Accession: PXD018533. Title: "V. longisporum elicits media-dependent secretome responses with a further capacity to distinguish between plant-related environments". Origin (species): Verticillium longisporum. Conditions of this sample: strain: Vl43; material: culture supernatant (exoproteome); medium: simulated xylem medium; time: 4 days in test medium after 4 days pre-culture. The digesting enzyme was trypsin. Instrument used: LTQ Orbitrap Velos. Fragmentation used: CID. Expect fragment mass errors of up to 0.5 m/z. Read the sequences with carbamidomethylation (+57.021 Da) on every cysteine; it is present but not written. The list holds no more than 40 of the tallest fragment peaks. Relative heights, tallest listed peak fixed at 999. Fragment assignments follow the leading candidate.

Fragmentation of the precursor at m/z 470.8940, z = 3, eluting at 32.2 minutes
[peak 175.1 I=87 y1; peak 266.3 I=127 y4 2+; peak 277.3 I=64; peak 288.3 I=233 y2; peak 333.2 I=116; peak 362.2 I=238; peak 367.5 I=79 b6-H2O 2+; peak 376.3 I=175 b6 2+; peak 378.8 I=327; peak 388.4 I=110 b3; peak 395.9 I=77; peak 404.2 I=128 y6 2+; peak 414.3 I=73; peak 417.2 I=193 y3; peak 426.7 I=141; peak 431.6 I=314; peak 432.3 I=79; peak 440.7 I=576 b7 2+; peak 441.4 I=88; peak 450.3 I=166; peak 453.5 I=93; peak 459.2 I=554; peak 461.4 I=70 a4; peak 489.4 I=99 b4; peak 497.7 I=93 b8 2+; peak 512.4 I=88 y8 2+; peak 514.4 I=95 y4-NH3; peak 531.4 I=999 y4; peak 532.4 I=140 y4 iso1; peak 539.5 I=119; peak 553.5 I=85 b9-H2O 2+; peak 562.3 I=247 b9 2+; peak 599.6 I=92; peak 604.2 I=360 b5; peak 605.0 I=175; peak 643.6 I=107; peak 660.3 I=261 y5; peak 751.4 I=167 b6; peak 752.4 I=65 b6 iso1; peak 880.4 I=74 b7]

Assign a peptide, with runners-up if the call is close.
1. KQMTDFENELR	0.99

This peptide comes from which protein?
Peptidoglycan-N-acetylglucosamine deacetylase like protein (HYQ45_001952, A0A8I3AWS4), residues 125 to 135; the same sequence is also encoded elsewhere (other genes: 3).

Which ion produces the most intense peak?
The peak at m/z 531.4 is the ion y4, which here means the last 4 residues (NELR), charge 1+.